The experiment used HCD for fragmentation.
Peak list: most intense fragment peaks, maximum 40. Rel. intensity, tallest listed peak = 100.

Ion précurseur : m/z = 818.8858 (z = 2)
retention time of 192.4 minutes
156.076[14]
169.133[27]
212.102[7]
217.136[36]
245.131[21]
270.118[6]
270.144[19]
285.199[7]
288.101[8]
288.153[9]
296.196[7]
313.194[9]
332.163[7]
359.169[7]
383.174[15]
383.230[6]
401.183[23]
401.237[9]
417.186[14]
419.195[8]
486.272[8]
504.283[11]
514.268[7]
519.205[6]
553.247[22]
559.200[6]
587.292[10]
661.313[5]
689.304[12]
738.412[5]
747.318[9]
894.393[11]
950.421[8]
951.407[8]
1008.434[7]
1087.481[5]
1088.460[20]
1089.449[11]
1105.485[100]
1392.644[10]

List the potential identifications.
LMSSLPNFC(+57.02)GIFNH
Certainty: 0.99

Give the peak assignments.
m/z 156.08: y1
m/z 212.10: int(PN)
m/z 217.14: a2
m/z 245.13: b2
m/z 270.12: y2
m/z 270.14: int(SSL-H2O)
m/z 288.15: int(SSL)
m/z 332.16: b3
m/z 359.17: int(PNF)
m/z 401.18: b4-H2O
m/z 417.19: y3
m/z 419.20: b4
m/z 514.27: b5-H2O
m/z 553.25: y9^2+
m/z 587.29: y5
m/z 689.30: int(PNFC(+57.02)GI)
m/z 747.32: y6
m/z 894.39: y7
m/z 1008.43: y8
m/z 1088.46: y9-NH3
m/z 1105.49: y9
m/z 1392.64: y12

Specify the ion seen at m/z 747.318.
The identity of the m/z 747.318 peak is y6: the last 6 residues (CGIFNH), charge 1+.